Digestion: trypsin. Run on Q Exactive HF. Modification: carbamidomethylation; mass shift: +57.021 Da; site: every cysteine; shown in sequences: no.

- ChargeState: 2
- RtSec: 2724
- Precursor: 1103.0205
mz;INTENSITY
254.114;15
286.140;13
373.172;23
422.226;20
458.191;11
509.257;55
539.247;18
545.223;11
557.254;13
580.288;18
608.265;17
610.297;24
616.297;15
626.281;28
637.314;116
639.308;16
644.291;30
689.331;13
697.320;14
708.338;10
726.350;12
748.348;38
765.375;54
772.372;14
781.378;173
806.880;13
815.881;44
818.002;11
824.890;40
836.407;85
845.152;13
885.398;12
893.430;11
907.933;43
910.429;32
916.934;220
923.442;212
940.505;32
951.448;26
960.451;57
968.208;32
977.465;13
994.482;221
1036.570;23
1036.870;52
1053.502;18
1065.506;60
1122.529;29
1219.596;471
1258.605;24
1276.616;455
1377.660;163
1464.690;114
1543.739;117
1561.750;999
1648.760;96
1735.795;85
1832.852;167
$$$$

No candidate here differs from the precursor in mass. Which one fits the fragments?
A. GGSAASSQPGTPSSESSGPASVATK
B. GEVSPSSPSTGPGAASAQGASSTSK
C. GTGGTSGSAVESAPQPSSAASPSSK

Pick B, GEVSPSSPSTGPGAASAQGASSTSK.

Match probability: 0.99
Identified fragments:
286.140	b3
373.172	b4
422.226	y4
509.257	y5
539.247	b6-18
557.254	b6
580.288	y6
610.297	y14^2
616.297	a7
626.281	b7-18
637.314	y7
644.291	b7
689.331	y16^2
748.348	y8-17
765.375	y8
772.372	y18-18^2
781.378	y18^2
815.881	y19-18^2
824.890	y19^2
836.407	y9
907.933	y21-18^2
916.934	y21^2
923.442	y10
951.448	y22-18^2
960.451	y22^2
977.465	y11-17
994.482	y11
1065.506	y12
1122.529	y13
1219.596	y14
1258.605	y15-18
1276.616	y15
1377.660	y16
1464.690	y17
1543.739	y18-18
1561.750	y18
1648.760	y19
1735.795	y20
1832.852	y21